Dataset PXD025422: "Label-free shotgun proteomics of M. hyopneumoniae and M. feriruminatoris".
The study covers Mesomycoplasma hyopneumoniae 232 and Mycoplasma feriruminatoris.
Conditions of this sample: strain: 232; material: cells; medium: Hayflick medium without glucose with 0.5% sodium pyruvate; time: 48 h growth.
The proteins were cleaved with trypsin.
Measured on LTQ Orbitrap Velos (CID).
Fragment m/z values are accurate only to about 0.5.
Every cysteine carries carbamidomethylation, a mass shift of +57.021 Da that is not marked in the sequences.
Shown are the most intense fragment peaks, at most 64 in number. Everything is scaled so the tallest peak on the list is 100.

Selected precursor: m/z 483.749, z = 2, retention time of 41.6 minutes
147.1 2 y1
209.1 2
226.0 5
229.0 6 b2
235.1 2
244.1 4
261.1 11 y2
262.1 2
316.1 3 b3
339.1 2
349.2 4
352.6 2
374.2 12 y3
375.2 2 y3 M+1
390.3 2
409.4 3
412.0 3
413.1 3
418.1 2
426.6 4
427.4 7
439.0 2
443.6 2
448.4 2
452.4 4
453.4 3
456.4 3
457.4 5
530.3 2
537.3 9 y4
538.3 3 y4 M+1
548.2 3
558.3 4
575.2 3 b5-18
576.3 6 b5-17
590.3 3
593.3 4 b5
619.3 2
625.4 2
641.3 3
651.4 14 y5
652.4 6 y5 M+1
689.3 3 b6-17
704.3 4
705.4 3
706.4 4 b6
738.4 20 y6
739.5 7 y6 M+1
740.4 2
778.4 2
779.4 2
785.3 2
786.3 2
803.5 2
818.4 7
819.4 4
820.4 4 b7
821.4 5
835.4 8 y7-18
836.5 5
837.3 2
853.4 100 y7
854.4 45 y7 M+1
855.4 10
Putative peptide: IN[+0.9840]SNYLNK
Probability: 99%
Alternatives: nothing close
Mods: deamidation on N2
Molecular formula: C42H67N11O15
Monoisotopic mass: 965.4818 Da
Bonds covered: 7 of 7
From protein: ATPase dynein-related AAA domain-containing protein (mhp696, Q5ZZL2)
Observed mass: 965.483 Da